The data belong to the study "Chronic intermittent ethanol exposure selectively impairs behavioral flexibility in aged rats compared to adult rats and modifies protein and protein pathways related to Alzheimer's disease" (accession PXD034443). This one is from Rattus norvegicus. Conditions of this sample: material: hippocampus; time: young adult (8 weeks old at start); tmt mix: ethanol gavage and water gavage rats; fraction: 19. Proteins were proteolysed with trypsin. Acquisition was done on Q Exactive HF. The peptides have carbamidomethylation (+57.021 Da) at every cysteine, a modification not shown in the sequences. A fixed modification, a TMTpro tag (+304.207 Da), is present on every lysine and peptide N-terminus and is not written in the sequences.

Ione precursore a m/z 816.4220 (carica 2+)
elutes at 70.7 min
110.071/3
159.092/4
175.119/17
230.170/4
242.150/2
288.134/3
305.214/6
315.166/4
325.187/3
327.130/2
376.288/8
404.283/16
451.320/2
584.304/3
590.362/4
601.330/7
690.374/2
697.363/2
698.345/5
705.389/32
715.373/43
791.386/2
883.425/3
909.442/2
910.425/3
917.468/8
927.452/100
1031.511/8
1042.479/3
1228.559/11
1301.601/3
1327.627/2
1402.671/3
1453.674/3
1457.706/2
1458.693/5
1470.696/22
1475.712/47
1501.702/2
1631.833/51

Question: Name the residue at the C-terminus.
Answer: Residue: arginine (R).

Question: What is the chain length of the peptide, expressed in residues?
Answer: A total of 11 residues.

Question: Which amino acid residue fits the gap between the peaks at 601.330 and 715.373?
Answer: With a residue mass of 114.043, asparagine (N) matches the gap of 114.043.

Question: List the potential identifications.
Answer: VWDPDNPLTDR
Reliability: high

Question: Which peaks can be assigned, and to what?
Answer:
imm. W 159.092
y1 175.119
cleaved tag 305.214
int NPL 325.187
int PDN 327.130
a1 376.288
b1 404.283
y5-17 584.304
b2 590.362
y5 601.330
y6-18 697.363
y6-17 698.345
b3 705.389
y6 715.373
y8-18 909.442
y8-17 910.425
b5 917.468
y8 927.452
b6 1031.511
y9 1042.479
y10 1228.559
parent 1631.833

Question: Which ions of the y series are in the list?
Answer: y1, y5, y6, y8, y9 and y10.

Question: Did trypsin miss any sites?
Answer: No site was missed.

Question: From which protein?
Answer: Metastasis-associated gene family, member 2 (Mta2, B2GV01), residues 178 to 188.